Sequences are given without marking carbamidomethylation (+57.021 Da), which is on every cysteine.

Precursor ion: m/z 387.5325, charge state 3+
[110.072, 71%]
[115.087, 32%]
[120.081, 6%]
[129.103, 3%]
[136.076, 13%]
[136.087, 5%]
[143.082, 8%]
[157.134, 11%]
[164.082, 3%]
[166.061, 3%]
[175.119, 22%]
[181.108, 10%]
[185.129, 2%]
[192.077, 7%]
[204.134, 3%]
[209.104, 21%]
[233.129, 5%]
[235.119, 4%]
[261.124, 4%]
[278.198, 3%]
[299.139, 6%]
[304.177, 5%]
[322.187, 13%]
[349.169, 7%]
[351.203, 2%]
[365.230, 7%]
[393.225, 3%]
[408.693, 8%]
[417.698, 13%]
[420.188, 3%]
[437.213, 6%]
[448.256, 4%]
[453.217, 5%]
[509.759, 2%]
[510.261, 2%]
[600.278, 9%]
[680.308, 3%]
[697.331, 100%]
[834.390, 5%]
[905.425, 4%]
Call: AALAHPYFDR
ID confidence: 95%
Modified residues: none; Molecular formula: C54H77N15O14; Calculated mass: 1159.5774 Da; Bond coverage: 7 of 9; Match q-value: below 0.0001; Neutral mass: 1159.576 Da
Marked peaks:
697.331  y5
110.072  imm. H
115.087  a2
175.119  y1
209.104  int(AH)
417.698  y6^2
136.076  imm. Y
322.187  int(LAH)
157.134  int(AL-28)
181.108  int(AH-28)
600.278  y4
408.693  y6-18^2
143.082  b2
349.169  y5^2
120.081  imm. F
437.213  y3
834.390  y6
233.129  int(PY-28)
453.217  y7^2
235.119  int(HP)
261.124  int(PY)
905.425  y7
420.188  y3-17
393.225  int(ALAH)
680.308  y5-17
185.129  int(AL)
510.261  y8^2 13C
509.759  y8^2

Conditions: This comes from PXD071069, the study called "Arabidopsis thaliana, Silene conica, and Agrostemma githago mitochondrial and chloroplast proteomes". Experimental condition: organism: Arabidopsis thaliana; strain: Col-0; material: purified chloroplasts from rosette leaves; time: about 9 weeks after sowing; medium: potting mix, short day (10 h light); extract: PreOmics iST lysis, S-trap tryptic digest. Enzyme: trypsin. Setup: Q Exactive HF, HCD.